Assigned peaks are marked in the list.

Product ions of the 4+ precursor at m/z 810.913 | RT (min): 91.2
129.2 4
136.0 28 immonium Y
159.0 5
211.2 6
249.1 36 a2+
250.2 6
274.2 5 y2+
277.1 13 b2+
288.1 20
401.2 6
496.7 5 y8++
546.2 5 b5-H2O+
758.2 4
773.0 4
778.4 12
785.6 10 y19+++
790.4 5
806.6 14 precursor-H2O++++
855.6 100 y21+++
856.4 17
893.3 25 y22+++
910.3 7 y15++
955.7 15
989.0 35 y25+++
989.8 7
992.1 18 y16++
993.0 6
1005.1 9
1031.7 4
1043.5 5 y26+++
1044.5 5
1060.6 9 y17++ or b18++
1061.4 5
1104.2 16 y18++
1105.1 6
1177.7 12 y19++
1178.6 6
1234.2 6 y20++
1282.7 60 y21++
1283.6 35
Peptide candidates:
1. LYTGEIPLFSHYQIESQIESAFQREVR [0.90]
Chemical formula: C147H222N38O45; Calculated monoisotopic mass: 3239.6251 Da; Intensity explained: 68%; Observed mass: 3239.623 Da; Residues whose order the peaks leave open: T3-E5, S10-H11, Q13-E19, S20-E25, V26-R27

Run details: The peptides come from proteins digested with trypsin. Mass spectrometer Orbitrap Fusion, fragmentation HCD. Fragment tolerance: 0.5 m/z.